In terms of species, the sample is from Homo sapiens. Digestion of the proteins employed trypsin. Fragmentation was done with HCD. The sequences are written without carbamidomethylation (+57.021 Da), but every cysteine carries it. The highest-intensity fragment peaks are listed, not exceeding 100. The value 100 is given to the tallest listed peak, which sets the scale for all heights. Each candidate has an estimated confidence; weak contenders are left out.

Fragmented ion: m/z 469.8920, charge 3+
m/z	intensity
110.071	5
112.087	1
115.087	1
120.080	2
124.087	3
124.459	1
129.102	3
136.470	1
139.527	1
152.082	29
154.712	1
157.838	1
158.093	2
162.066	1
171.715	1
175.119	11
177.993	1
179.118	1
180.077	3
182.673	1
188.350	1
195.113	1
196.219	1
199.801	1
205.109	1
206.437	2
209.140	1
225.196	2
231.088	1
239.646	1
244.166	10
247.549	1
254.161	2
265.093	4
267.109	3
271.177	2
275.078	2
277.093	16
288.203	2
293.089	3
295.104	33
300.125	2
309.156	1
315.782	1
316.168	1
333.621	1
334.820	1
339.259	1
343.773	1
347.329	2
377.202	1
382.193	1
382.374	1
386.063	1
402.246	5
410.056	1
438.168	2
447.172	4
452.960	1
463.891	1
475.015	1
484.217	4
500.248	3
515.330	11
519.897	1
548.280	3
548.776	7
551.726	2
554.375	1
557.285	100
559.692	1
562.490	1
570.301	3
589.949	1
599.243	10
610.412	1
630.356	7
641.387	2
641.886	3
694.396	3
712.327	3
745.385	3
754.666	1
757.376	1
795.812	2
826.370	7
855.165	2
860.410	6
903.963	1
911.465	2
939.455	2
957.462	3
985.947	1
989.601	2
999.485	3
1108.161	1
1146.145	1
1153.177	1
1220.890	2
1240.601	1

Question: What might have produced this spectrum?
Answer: [+42.0106]-HDPRDDDLNLR (confident)

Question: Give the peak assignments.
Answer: 110.071 = imm. H | 112.087 = imm. R-NH3 | 152.082 = a1 | 158.093 = y1-NH3 | 175.119 = y1 | 180.077 = b1 | 254.161 = internal PR | 267.109 = a2 | 271.177 = y2-NH3 | 277.093 = b2-H2O | 288.203 = y2 | 295.104 = b2 | 402.246 = y3 | 438.168 = b7-H2O++ | 447.172 = b7++ | 463.891 = prec-H2O+++ | 484.217 = internal DPRD | 500.248 = y8-NH3++ | 515.330 = y4 | 548.280 = y9-H2O++ | 548.776 = y9-NH3++ | 551.726 = b9-H2O++ | 557.285 = y9++ | 599.243 = internal PRDDD | 630.356 = y5 | 712.327 = internal PRDDDL | 745.385 = y6 | 860.410 = y7 | 999.485 = y8-NH3

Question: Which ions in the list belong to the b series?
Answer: b1, b2 and b7.

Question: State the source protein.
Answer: Collagen alpha-2(VI) chain (COL6A2, P12110), residues 735 to 745.

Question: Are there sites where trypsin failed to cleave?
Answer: Missed cleavage count: 1; located after R4.

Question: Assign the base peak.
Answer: That peak, m/z 557.285, is y9++: the last 9 residues (PRDDDLNLR), charge 2+.